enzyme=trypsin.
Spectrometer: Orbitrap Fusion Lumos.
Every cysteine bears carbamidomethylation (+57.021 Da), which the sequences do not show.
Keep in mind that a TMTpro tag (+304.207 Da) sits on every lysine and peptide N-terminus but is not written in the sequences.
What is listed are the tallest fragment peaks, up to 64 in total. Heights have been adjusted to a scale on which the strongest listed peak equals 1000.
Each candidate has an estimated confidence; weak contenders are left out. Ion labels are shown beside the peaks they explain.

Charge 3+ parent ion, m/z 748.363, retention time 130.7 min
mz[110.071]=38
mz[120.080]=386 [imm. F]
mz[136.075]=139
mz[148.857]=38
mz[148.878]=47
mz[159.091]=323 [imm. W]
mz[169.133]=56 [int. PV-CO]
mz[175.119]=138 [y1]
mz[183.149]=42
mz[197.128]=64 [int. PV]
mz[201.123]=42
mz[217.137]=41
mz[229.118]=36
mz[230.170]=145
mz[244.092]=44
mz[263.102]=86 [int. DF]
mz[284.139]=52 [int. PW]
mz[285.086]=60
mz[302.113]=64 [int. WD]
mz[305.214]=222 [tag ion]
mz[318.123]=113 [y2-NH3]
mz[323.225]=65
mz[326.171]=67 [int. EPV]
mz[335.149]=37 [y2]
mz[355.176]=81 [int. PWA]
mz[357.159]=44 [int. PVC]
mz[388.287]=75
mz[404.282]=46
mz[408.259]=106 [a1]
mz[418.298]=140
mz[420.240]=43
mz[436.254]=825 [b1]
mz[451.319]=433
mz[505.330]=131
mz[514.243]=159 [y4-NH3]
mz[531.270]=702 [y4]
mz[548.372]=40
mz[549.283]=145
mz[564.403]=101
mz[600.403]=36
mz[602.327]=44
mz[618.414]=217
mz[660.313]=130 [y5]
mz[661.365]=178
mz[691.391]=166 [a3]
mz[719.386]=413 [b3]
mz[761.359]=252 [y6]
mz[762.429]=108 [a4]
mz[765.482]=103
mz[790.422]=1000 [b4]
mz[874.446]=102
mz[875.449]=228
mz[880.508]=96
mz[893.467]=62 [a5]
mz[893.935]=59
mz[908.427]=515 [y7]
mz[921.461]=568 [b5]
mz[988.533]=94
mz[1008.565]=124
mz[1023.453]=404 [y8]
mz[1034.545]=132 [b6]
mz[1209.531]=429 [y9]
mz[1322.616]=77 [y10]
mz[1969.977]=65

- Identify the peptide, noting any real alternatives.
  MPWAMIWDFTEPVCR
Assignment confidence: 99%